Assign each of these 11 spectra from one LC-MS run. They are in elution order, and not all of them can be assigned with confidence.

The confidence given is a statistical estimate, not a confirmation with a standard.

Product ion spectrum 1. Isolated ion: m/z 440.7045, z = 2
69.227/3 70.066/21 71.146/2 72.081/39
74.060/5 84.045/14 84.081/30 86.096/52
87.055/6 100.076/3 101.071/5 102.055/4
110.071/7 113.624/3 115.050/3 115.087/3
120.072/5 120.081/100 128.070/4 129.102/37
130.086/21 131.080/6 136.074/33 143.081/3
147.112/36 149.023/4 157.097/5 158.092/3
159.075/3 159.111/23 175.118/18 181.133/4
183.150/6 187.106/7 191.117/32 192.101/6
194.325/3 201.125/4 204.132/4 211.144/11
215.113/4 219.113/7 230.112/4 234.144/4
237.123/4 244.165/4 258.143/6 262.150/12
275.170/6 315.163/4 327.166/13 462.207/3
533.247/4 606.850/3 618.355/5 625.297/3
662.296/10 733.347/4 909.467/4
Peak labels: 147.112 is y1, 275.170 is y2, 533.247 is y4, 662.296 is y5, 733.347 is y6, 219.113 is b2, 129.102 is y1-H2O, 130.086 is y1-NH3, 258.143 is y2-NH3, 191.117 is a2, 84.045 is Imm-E-H2O, 84.081 is Imm-K-NH3, 101.071 is Imm-Q, 102.055 is Imm-E, 120.081 is Imm-F
Candidate: FAEEEQK
Certainty: 95%
Other candidates: -
Observed mass: 879.394 Da

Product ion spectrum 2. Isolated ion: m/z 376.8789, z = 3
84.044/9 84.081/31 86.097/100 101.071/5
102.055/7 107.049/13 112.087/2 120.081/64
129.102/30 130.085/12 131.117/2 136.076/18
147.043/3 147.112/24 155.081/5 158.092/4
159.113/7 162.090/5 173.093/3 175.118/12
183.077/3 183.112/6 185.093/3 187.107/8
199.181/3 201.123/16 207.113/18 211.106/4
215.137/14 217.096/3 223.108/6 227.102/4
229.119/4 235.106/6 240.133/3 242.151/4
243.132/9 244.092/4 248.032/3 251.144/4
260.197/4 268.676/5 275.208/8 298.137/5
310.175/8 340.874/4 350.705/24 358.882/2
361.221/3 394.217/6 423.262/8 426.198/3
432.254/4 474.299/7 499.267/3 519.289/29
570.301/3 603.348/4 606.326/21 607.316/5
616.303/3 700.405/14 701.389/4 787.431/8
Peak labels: 147.112 is y1, 275.208 is y2, 474.299 is y4, 603.348 is y5, 700.405 is y6, 350.705 is y6^2, 787.431 is y7, 394.217 is y7^2, 243.132 is b2, 129.102 is y1-H2O, 130.085 is y1-NH3, 499.267 is y9-H2O^2, 215.137 is a2, 298.137 is int(PEA), 426.198 is int(PEAQ), 84.044 is Imm-E-H2O, 84.081 is Imm-K-NH3, 86.097 is Imm-L/I, 101.071 is Imm-Q, 102.055 is Imm-E
Candidate: IEVSPEAQKK
Certainty: 99%
Other candidates: -
Observed mass: 1127.615 Da

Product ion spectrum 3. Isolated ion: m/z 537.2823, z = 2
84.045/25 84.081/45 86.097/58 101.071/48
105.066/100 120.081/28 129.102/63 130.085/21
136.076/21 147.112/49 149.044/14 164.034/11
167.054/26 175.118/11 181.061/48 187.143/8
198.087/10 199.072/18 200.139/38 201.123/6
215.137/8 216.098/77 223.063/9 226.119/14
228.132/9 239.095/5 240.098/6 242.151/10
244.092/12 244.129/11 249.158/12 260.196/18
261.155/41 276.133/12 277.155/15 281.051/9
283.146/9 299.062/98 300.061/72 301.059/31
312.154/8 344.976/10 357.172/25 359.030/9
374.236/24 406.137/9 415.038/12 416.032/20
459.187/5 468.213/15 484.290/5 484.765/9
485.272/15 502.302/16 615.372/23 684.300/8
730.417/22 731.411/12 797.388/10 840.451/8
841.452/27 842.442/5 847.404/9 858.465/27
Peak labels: 147.112 is y1, 261.155 is y2, 374.236 is y3, 502.302 is y4, 615.372 is y5, 730.417 is y6, 858.465 is y7, 216.098 is b2, 459.187 is b4, 129.102 is y1-H2O, 130.085 is y1-NH3, 244.129 is y2-NH3, 484.290 is y4-H2O, 485.272 is y4-NH3, 840.451 is y7-H2O, 841.452 is y7-NH3, 484.765 is y8-H2O^2, 198.087 is b2-H2O, 199.072 is b2-NH3, 84.045 is Imm-Q-NH3, 84.081 is Imm-K-NH3, 86.097 is Imm-L/I, 101.071 is Imm-Q
Candidate: SQQDIQLNK
Certainty: 99%
Other candidates: -
Observed mass: 1072.550 Da

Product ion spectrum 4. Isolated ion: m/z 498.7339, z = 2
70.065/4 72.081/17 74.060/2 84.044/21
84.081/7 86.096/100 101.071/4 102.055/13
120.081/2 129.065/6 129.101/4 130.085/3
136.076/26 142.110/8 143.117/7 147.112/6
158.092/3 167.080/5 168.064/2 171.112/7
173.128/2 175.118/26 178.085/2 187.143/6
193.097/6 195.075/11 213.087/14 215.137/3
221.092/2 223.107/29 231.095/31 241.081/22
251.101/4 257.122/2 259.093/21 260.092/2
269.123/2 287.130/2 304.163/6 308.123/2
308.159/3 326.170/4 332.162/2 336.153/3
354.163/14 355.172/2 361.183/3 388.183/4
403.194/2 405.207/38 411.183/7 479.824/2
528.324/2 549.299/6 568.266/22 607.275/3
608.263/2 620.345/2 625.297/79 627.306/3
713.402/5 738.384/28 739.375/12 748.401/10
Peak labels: 175.118 is y1, 304.163 is y2, 405.207 is y3, 568.266 is y4, 625.297 is y5, 738.384 is y6, 259.093 is b2, 158.092 is y1-NH3, 287.130 is y2-NH3, 388.183 is y3-NH3, 607.275 is y5-H2O, 608.263 is y5-NH3, 361.183 is y6-NH3^2, 241.081 is b2-H2O, 354.163 is b3-H2O, 411.183 is b4-H2O, 102.055 is a1, 231.095 is a2, 143.117 is int(LG-CO), 171.112 is int(LG), 193.097 is int(GY-CO), 221.092 is int(GY), 74.060 is Imm-T, 84.044 is Imm-E-H2O, 86.096 is Imm-L/I, 136.076 is Imm-Y
Candidate: EELGYTER
Certainty: 99%
Other candidates: -
Observed mass: 995.453 Da

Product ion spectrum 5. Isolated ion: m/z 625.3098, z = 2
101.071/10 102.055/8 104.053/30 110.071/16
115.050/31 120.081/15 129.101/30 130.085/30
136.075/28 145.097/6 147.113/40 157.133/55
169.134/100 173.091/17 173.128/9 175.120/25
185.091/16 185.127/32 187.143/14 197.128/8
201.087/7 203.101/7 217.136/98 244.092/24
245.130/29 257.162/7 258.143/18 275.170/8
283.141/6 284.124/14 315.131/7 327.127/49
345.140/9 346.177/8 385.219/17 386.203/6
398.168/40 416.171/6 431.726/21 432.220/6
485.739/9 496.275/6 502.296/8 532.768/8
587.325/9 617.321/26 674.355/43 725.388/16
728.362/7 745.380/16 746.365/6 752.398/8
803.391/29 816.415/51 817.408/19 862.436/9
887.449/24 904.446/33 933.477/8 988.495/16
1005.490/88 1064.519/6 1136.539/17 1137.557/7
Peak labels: 175.120 is y1, 587.325 is y5, 674.355 is y6, 803.391 is y7, 904.446 is y8, 1005.490 is y9, 1136.539 is y10, 245.130 is b2, 346.177 is b3, 217.136 is a2, 102.055 is Imm-E, 104.053 is Imm-M
Candidate: IMTTESNNLAR
Certainty: 99%
Other candidates: -
Observed mass: 1248.605 Da

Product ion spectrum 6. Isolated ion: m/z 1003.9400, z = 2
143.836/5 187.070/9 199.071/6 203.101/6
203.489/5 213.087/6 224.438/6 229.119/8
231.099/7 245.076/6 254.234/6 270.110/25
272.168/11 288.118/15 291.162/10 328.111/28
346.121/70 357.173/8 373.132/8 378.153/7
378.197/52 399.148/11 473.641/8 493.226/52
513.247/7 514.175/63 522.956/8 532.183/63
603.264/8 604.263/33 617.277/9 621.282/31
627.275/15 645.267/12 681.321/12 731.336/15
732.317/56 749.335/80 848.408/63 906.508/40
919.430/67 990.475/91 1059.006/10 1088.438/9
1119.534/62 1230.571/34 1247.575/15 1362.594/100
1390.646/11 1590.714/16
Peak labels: 291.162 is y3, 378.197 is y4, 493.226 is y5, 621.282 is y6, 749.335 is y7, 848.408 is y8, 919.430 is y9, 990.475 is y10, 1119.534 is y11, 1247.575 is y12, 1362.594 is y13, 1590.714 is y15, 187.070 is b2, 288.118 is b3, 532.183 is b5, 645.267 is b6, 1088.438 is b10, 603.264 is y6-H2O, 604.263 is y6-NH3, 731.336 is y7-H2O, 732.317 is y7-NH3, 1230.571 is y12-NH3, 270.110 is b3-H2O, 399.148 is b4-H2O, 514.175 is b5-H2O, 617.277 is a6, 229.119 is int(DI), 245.076 is int(ED), 328.111 is int(DTE-H2O), 346.121 is int(DTE), 357.173 is int(IDQ), 373.132 is int(DQE)
Candidate: ADTEDIDQEAAVQQDSGSK
Certainty: 99%
Other candidates: -
Observed mass: 2005.865 Da

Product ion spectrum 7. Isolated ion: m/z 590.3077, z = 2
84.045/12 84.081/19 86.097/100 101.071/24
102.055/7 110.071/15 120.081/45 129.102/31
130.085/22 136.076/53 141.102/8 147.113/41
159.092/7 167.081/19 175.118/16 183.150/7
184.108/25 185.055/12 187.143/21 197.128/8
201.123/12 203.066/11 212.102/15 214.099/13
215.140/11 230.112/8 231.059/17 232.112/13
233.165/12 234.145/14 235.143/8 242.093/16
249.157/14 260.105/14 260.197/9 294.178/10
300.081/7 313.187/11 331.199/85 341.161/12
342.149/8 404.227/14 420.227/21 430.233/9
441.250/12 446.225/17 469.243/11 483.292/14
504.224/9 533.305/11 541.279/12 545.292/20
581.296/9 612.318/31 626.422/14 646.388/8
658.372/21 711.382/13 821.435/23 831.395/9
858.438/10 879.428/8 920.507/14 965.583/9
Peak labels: 147.113 is y1, 234.145 is y2, 331.199 is y3, 446.225 is y4, 545.292 is y5, 658.372 is y6, 821.435 is y7, 920.507 is y8, 260.105 is b2, 129.102 is y1-H2O, 130.085 is y1-NH3, 313.187 is y3-H2O, 242.093 is b2-H2O, 341.161 is b3-H2O, 342.149 is b3-NH3, 504.224 is b4-H2O, 831.395 is b7-H2O, 101.071 is a1, 232.112 is a2, 581.296 is p-H2O^2, 84.045 is Imm-Q-NH3, 84.081 is Imm-K-NH3, 86.097 is Imm-L/I, 136.076 is Imm-Y
Candidate: QMVYIVDPSK
Certainty: 99%
Other candidates: -
Observed mass: 1178.601 Da

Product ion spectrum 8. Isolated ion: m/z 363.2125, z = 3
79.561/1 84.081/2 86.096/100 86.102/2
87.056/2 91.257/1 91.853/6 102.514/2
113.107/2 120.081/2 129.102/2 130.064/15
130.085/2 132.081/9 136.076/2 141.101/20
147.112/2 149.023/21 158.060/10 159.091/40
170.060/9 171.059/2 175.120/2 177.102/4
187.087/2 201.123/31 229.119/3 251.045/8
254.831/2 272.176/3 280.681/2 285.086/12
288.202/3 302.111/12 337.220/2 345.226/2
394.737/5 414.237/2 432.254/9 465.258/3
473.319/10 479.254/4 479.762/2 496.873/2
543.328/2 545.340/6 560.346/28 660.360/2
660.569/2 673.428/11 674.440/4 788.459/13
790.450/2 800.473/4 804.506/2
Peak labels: 147.112 is y1, 473.319 is y4, 560.346 is y5, 280.681 is y5^2, 673.428 is y6, 337.220 is y6^2, 788.459 is y7, 394.737 is y7^2, 129.102 is y1-H2O, 130.085 is y1-NH3, 543.328 is y5-NH3, 479.254 is y8-NH3^2, 272.176 is a2, 201.123 is int(IS), 229.119 is int(DI), 302.111 is int(WD), 84.081 is Imm-K-NH3, 86.096 is Imm-L/I, 159.091 is Imm-W
Candidate: IWDISGLRK
Certainty: 98%
Other candidates: -
Observed mass: 1086.616 Da

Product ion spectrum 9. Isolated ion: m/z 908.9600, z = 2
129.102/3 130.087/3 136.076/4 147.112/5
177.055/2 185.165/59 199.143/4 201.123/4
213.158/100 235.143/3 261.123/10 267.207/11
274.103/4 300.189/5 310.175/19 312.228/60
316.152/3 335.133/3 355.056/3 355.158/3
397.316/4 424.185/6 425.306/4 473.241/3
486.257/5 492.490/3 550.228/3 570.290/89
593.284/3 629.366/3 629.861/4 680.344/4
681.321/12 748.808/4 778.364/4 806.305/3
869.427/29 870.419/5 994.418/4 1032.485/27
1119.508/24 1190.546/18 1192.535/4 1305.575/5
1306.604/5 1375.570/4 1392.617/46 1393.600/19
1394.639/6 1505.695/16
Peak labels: 147.112 is y1, 310.175 is y2, 473.241 is y3, 570.290 is y4, 869.427 is y7, 1032.485 is y8, 1119.508 is y9, 1190.546 is y10, 1305.575 is y11, 1392.617 is y12, 1505.695 is y13, 213.158 is b2, 312.228 is b3, 425.306 is b4, 129.102 is y1-H2O, 130.087 is y1-NH3, 681.321 is y5-NH3, 1375.570 is y12-NH3, 185.165 is a2, 397.316 is a4, 199.143 is int(VV), 201.123 is int(IS), 261.123 is int(PY), 274.103 is int(SDA), 300.189 is int(VIS), 316.152 is int(ISD), 335.133 is int(YGN), 424.185 is int(PYY), 136.076 is Imm-Y
Candidate: LVVISDASYGNQPYYK
Certainty: 99%
Other candidates: -
Observed mass: 1815.905 Da

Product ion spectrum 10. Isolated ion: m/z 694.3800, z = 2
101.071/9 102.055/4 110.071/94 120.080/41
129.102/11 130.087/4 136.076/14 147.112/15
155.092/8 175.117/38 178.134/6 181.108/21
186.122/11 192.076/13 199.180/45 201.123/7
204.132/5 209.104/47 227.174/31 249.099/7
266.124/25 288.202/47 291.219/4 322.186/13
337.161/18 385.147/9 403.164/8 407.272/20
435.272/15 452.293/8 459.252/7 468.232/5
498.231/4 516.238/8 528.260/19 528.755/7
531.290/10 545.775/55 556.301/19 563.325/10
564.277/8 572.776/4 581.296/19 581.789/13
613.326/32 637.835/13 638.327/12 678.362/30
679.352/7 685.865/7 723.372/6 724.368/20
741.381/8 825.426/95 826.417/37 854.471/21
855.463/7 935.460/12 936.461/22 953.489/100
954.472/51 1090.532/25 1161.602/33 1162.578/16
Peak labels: 175.117 is y1, 288.202 is y2, 531.290 is y4, 678.362 is y5, 825.426 is y6, 953.489 is y7, 1090.532 is y8, 545.775 is y8^2, 1161.602 is y9, 581.296 is y9^2, 637.835 is y10^2, 227.174 is b2, 435.272 is b4, 563.325 is b5, 935.460 is y7-H2O, 936.461 is y7-NH3, 468.232 is y7-H2O^2, 572.776 is y9-NH3^2, 954.472 is b8-NH3, 199.180 is a2, 685.865 is p-NH3^2, 181.108 is int(AH-CO), 209.104 is int(AH), 266.124 is int(HQ), 322.186 is int(LAH), 337.161 is int(AHQ), 101.071 is Imm-Q, 102.055 is Imm-E, 110.071 is Imm-H, 120.080 is Imm-F
Candidate: ILAHQFFNELR
Certainty: 90%
Other candidates: -
Observed mass: 1386.745 Da

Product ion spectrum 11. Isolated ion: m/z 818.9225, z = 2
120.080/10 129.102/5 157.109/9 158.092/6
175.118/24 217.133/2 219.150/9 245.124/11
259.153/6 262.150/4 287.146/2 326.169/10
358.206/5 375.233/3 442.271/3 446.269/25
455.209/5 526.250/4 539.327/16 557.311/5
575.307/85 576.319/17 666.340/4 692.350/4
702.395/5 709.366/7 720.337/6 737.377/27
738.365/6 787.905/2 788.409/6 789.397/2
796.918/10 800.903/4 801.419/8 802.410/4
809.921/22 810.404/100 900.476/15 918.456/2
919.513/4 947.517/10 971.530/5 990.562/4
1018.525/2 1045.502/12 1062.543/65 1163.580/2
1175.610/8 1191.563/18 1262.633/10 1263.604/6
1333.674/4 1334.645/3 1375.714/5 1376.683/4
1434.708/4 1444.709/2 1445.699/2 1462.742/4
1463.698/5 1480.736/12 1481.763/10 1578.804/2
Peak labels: none made
Candidate: unknown
Observed mass: 1635.830 Da

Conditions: Taxonomy: Saccharomyces cerevisiae. Benchmark study testing how statistical analysis affects the detection of differentially abundant proteins in label-free LC-MS/MS. Four samples with a constant yeast tryptic digest background were spiked with six proteins at different known amounts, and each sample was analysed in three acquisitions. This project holds the OpenMS analysis exported to mzTab. Protein digestion was performed with trypsin. The peptide ions were fragmented by HCD; the mass spectrometer was Q Exactive.